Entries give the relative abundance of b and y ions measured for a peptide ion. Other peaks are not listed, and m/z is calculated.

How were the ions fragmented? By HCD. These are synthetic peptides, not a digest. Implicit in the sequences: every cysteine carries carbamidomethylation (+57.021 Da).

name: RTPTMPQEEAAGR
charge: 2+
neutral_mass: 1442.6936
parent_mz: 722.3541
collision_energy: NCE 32
175.12 1.000 "y1"
258.16 0.308 "b2"
374.21 0.577 "y4"
471.23 0.135 "b8++"
503.26 0.385 "y5"
535.75 0.154 "b9++"
571.27 0.154 "b10++"
587.30 0.423 "b5"
593.78 0.173 "y11++"
606.79 0.096 "b11++"
812.41 0.135 "b7"
857.41 0.442 "y8"
941.45 0.327 "b8"
988.45 0.115 "y9"
1070.49 0.365 "b9"
1141.53 0.115 "b10"
1186.55 0.827 "y11"
1212.57 0.135 "b11"
1269.59 0.423 "b12"
1287.60 0.481 "y12"

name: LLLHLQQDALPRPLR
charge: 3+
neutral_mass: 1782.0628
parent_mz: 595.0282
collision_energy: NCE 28
175.12 0.052 "y1"
227.18 0.299 "b2"
319.71 0.021 "y5++"
340.26 0.031 "b3"
376.25 0.010 "y6++"
385.26 0.021 "y3"
411.77 0.701 "y7++"
469.28 0.031 "y8++"
477.32 0.175 "b4"
481.28 0.021 "b8++"
516.80 0.010 "b9++"
533.31 0.113 "y9++"
590.40 0.113 "b5"
597.34 0.649 "y10++"
638.41 0.021 "y5"
653.88 1.000 "y11++"
718.46 0.021 "b6"
722.41 0.835 "y12++"
778.95 0.474 "y13++"
804.98 0.021 "b14++"
822.53 0.010 "y7"
835.50 0.031 "y14++"
961.55 0.124 "b8"
1032.58 0.021 "b9"

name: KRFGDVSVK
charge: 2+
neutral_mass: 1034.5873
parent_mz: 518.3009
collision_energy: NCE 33
147.11 0.917 "y1"
246.18 0.278 "y2"
285.20 0.083 "b2"
302.66 0.028 "b5++"
333.21 0.139 "y3"
352.20 0.056 "b6++"
395.71 0.194 "b7++"
432.28 0.389 "y4"
445.25 0.083 "b8++"
454.25 0.056 "y8++"
604.33 1.000 "y6"
703.39 0.222 "b6"
751.40 0.083 "y7"
790.42 0.694 "b7"
889.49 0.472 "b8"
907.50 0.083 "y8"

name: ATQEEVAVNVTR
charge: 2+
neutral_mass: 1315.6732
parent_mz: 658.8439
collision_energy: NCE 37
173.09 0.100 "b2"
175.12 0.220 "y1"
276.17 0.130 "y2"
301.15 0.060 "b3"
375.24 0.080 "y3"
430.19 0.080 "b4"
489.28 0.360 "y4"
559.24 0.030 "b5"
588.35 0.390 "y5"
659.38 1.000 "y6"
758.45 0.600 "y7"
887.49 0.500 "y8"
1016.54 0.480 "y9"
1144.60 0.080 "y10"

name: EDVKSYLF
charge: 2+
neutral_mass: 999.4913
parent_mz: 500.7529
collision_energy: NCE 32
166.09 1.000 "y1"
245.08 0.080 "b2"
279.17 0.090 "y2"
344.15 0.020 "b3"
472.24 0.020 "b4"
559.27 0.030 "b5"
657.36 0.080 "y5"
722.34 0.100 "b6"
756.43 0.050 "y6"
835.42 0.050 "b7"
871.46 0.020 "y7"

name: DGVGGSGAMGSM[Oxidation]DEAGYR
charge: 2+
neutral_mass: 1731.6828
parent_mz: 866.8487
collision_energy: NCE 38
173.06 0.212 "b2"
175.12 0.404 "y1"
272.12 0.154 "b3"
329.15 0.096 "b4"
338.18 0.154 "y2"
395.20 0.385 "y3"
466.24 0.692 "y4"
530.22 0.038 "b7"
566.72 0.038 "y10++"
595.28 1.000 "y5"
601.26 0.038 "b8"
710.31 0.365 "y6"
857.35 0.135 "y7"
944.38 0.154 "y8"
1001.40 0.731 "y9"
1132.44 0.346 "y10"
1203.48 0.096 "y11"
1260.50 0.192 "y12"
1347.53 0.038 "y13"
1461.57 0.077 "y15"

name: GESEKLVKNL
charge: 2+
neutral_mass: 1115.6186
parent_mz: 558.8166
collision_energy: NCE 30
132.10 0.080 "y1"
187.07 0.570 "b2"
246.14 0.560 "y2"
274.10 0.160 "b3"
357.75 0.050 "y6++"
374.24 0.500 "y3"
403.15 0.130 "b4"
422.27 0.040 "y7++"
436.25 0.070 "b8++"
465.78 0.570 "y8++"
473.31 0.190 "y4"
493.27 0.810 "b9++"
530.31 0.080 "y9++"
531.24 0.150 "b5"
586.39 0.180 "y5"
644.33 0.560 "b6"
714.49 0.220 "y6"
743.39 1.000 "b7"
843.53 0.090 "y7"
871.49 0.300 "b8"
930.56 0.300 "y8"
985.53 0.020 "b9"

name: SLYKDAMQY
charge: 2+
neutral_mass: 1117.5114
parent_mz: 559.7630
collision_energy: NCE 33
182.08 1.000 "y1"
201.12 0.510 "b2"
310.14 0.150 "y2"
339.68 0.010 "b6++"
364.19 0.080 "b3"
405.20 0.020 "b7++"
441.18 0.020 "y3"
492.28 0.040 "b4"
512.22 0.020 "y4"
516.25 0.020 "y8++"
607.31 0.190 "b5"
678.35 0.650 "b6"
755.34 0.140 "y6"
809.39 0.390 "b7"
918.40 0.290 "y7"
937.44 0.090 "b8"

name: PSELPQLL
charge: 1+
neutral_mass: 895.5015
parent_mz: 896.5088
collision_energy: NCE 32
132.10 0.020 "y1"
185.09 0.090 "b2"
245.19 0.020 "y2"
314.13 0.420 "b3"
373.24 0.050 "y3"
427.22 0.360 "b4"
470.30 1.000 "y4"
524.27 0.070 "b5"
583.38 0.080 "y5"
652.33 0.160 "b6"
765.41 0.120 "b7"

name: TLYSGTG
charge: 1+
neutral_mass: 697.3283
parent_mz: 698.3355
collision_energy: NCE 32
177.09 0.120 "y2"
215.14 1.000 "b2"
234.11 0.140 "y3"
321.14 0.090 "y4"
378.20 0.220 "b3"
465.23 0.070 "b4"
484.20 0.230 "y5"
623.30 0.020 "b6"

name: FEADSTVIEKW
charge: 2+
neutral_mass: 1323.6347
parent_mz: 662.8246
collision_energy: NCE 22
205.10 0.150 "y1"
277.12 0.810 "b2"
333.19 0.210 "y2"
348.16 0.150 "b3"
462.23 0.200 "y3"
463.18 0.100 "b4"
524.77 0.020 "y9++"
550.21 0.040 "b5"
560.78 0.020 "b10++"
575.32 0.230 "y4"
589.29 0.020 "y10++"
651.26 0.040 "b6"
674.39 0.100 "y5"
750.33 0.090 "b7"
775.43 0.100 "y6"
862.47 0.160 "y7"
863.41 0.090 "b8"
977.49 0.230 "y8"
992.46 0.090 "b9"
1048.53 1.000 "y9"
1120.55 0.080 "b10"
1177.57 0.100 "y10"

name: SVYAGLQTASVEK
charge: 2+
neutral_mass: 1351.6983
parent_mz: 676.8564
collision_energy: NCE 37
147.11 0.250 "y1"
187.11 1.000 "b2"
276.16 0.340 "y2"
350.17 0.460 "b3"
375.22 0.200 "y3"
421.21 0.030 "b4"
462.26 0.640 "y4"
533.29 0.480 "y5"
591.31 0.030 "b6"
634.34 0.680 "y6"
762.40 0.490 "y7"
875.48 0.240 "y8"
932.50 0.990 "y9"
1003.54 0.690 "y10"
1166.61 0.320 "y11"

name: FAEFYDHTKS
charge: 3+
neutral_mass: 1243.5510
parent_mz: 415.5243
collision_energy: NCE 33
106.05 0.394 "y1"
219.11 1.000 "b2"
234.14 0.758 "y2"
236.63 0.182 "y4++"
294.14 0.091 "y5++"
335.19 0.485 "y3"
348.16 0.333 "b3"
375.67 0.303 "y6++"
449.21 0.455 "y7++"
472.25 0.667 "y4"
513.73 0.030 "y8++"
549.25 0.061 "y9++"
570.26 0.061 "b9++"
587.28 0.545 "y5"
750.34 0.636 "y6"
897.41 0.545 "y7"
1026.45 0.030 "y8"